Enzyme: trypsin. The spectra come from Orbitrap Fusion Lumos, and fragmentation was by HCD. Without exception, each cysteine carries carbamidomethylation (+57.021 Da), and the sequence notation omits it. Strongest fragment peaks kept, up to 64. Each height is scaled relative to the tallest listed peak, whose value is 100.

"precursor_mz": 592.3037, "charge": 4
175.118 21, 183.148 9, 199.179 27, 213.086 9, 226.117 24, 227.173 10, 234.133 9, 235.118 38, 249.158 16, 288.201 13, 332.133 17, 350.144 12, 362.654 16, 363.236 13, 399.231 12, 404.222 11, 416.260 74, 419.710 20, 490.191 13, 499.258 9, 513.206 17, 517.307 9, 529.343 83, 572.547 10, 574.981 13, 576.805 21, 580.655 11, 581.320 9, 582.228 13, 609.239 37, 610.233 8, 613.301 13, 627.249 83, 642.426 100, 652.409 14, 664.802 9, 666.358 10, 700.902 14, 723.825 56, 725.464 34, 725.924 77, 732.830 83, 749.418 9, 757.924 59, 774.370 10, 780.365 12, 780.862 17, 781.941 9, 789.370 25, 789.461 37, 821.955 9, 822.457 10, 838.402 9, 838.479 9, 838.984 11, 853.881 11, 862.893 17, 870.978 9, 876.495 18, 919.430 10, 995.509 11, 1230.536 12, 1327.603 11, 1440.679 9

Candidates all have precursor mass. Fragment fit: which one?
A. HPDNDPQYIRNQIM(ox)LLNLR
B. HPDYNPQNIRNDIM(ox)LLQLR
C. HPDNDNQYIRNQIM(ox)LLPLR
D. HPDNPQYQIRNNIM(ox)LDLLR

B, sequence HPDYNPQNIRNDIM(ox)LLQLR. Match counts for b and y ions: 5 for A, 19 for B, 4 for C and 5 for D.

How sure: very high, 99%
Identified fragments:
175.118 y1
199.179 int(LL-28)
213.086 int(PD)
226.117 int(PQ)
227.173 int(LL)
235.118 b2
288.201 y2
332.133 b3-18
350.144 b3
362.654 b6^2
399.231 y3-17
416.260 y3
490.191 int(PDYN)
499.258 int(IRND)
513.206 b4
529.343 y4
580.655 y14^3
609.239 b5-18
627.249 b5
642.426 y5
700.902 y11^2
723.825 b12-18^2
725.464 y6-64
725.924 y12-64^2
732.830 b12^2
757.924 y12^2
780.365 b13-18^2
780.862 b13-17^2
789.370 b13^2
789.461 y6
821.955 y13^2
822.457 y13^2 13C
853.881 b14-18^2
862.893 b14^2
919.430 b15^2